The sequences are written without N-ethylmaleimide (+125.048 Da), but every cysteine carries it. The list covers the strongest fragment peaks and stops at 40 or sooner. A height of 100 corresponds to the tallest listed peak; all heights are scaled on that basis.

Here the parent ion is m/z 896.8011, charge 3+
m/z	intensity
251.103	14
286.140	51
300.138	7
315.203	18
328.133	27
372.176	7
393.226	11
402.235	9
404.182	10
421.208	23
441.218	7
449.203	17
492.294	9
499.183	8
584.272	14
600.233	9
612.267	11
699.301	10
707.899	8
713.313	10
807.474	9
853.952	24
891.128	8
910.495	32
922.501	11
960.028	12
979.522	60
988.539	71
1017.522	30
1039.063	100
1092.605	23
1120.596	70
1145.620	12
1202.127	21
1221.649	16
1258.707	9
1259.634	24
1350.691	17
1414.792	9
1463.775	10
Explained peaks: {"y3": 315.203, "y4": 402.235, "y11": 1017.522, "y12": 1145.620, "y13": 1258.707, "y15": 1414.792, "y15^2": 707.899, "y17^2": 853.952, "y18^2": 910.495, "y19^2": 960.028, "y20^2": 988.539, "y21^2": 1039.063, "y22^2": 1120.596, "y23^2": 1202.127, "y24^2": 1259.634, "b3": 286.140, "b4": 449.203, "b5": 612.267, "b6": 713.313, "a4": 421.208, "a5": 584.272, "p-17^3": 891.128}
Ranked matches:
1. GLDYYTGVIYEGVLKGESATVASPAK | 0.99
Calculated mass: 2687.3694 Da; Explained intensity: 69%; Cleavages seen: 14 of 25; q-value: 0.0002; Protein: histidine--tRNA ligase (HisRS, Q8IQX8); Location: 372-397; Species: Drosophila melanogaster; Precursor neutral mass: 2687.381 Da; Order not shown by the fragments: G1-L2, Y10-E11, G12-V13, G16-A22, P24-K26
Another precursor seems to contribute: VCIEELGDTTIVAFR (2+, m/z 895.95): b2 328.133, y3 393.226, b3 441.218, y4 492.294, b5 699.301, y7 807.474, y8 922.501, y9 979.522, y10 1092.605, y11 1221.649, y12 1350.691, y13 1463.775

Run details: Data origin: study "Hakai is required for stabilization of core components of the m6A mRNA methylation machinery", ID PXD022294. Sampled organism(s): Drosophila melanogaster. The protease here was trypsin. Spectra were recorded on Q Exactive Plus using HCD fragmentation.